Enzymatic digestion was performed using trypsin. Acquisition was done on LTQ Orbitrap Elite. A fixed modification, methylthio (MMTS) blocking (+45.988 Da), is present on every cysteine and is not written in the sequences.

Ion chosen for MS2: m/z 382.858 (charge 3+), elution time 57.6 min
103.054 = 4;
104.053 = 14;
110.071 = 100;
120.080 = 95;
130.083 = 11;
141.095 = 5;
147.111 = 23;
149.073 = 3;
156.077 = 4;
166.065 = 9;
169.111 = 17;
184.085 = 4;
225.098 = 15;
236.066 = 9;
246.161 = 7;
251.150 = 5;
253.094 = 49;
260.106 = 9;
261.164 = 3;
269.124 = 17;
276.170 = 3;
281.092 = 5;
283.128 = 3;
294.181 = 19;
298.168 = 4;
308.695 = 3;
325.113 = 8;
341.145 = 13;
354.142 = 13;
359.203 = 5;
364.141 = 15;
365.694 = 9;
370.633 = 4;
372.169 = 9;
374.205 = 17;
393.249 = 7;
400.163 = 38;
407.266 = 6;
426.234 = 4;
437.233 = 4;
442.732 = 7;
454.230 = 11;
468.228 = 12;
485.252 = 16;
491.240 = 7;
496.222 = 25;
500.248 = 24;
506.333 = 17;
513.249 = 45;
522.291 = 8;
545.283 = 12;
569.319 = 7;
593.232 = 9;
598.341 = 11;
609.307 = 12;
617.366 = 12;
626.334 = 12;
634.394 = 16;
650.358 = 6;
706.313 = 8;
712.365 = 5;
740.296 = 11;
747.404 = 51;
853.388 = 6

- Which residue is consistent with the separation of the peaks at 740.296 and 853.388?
  Gap of 113.092 observed, consistent with residue mass 113.084 for leucine or isoleucine (L/I).

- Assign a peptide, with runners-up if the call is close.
  FDHPQDIFK
Chance of being right: 99%

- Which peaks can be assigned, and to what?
  imm(H) = 110.071 | imm(F) = 120.080 | y1 = 147.111 | internal DH-CO = 225.098 | internal DH = 253.094 | y2-H2O = 276.170 | y2 = 294.181 | internal PQD = 341.145 | y6-NH3++ = 365.694 | a3 = 372.169 | y6++ = 374.205 | b3 = 400.163 | y3 = 407.266 | y7++ = 442.732 | internal PQDI = 454.230 | y8-H2O++ = 491.240 | y8++ = 500.248 | y4 = 522.291 | y5 = 650.358 | b6 = 740.296 | y6 = 747.404 | b7 = 853.388